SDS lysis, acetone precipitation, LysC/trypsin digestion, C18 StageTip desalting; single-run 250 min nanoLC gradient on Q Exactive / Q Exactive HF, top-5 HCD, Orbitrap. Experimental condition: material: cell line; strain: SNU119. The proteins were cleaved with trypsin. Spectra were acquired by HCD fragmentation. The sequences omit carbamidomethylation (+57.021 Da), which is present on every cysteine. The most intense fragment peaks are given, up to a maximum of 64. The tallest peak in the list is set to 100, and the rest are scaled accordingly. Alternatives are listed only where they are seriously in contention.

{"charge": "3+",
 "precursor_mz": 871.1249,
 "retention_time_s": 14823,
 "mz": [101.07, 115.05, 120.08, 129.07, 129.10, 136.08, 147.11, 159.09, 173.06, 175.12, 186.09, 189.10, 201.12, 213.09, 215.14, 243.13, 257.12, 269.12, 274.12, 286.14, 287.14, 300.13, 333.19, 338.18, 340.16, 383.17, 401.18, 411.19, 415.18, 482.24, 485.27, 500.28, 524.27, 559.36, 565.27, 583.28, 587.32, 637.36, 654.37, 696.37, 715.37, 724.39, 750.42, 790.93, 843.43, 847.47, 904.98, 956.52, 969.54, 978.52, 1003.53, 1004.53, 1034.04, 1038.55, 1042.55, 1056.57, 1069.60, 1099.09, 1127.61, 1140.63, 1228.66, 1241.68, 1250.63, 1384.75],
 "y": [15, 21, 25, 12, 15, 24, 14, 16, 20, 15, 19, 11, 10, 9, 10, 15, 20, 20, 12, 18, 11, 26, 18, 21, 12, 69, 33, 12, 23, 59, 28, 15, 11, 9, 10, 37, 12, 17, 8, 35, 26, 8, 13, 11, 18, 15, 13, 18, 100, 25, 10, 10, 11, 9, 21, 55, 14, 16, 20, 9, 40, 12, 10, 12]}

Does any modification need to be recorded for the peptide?
Yes. The peptide carries the following: carbamylation on the N-terminus.

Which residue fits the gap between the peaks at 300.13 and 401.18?
A gap of 101.05 fits threonine (T), residue mass 101.05.

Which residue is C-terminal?
Lysine (K)

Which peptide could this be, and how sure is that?
(+43.01)-AGQTVTIWAANAGVTASPPTDLIWK
Confidence: almost certain, 99%

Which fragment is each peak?
101.07 Imm-Q
115.05 b1
129.07 AG internal
129.10 y1-H2O
147.11 y1
159.09 Imm-W
186.09 GQ internal
201.12 TV internal
215.14 TI internal
257.12 AAN internal
269.12 GQT-H2O internal
287.14 GQT internal
300.13 b3
333.19 y2
383.17 b4-H2O
401.18 b4
411.19 PPTD internal
482.24 b5-H2O
485.27 y8++
500.28 VTIW internal
524.27 PPTDL internal
559.36 y4
583.28 b6-H2O
637.36 PPTDLI internal
696.37 b7-H2O
969.54 y8
1038.55 y9-H2O
1056.57 y9
1127.61 y10
1228.66 y11
1384.75 y13

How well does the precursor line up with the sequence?
m/z calculated: 871.1220. Resulting error: +3.3 ppm.

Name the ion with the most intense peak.
m/z 969.54 represents y8, namely the last 8 residues (PPTDLIWK), charge 1+.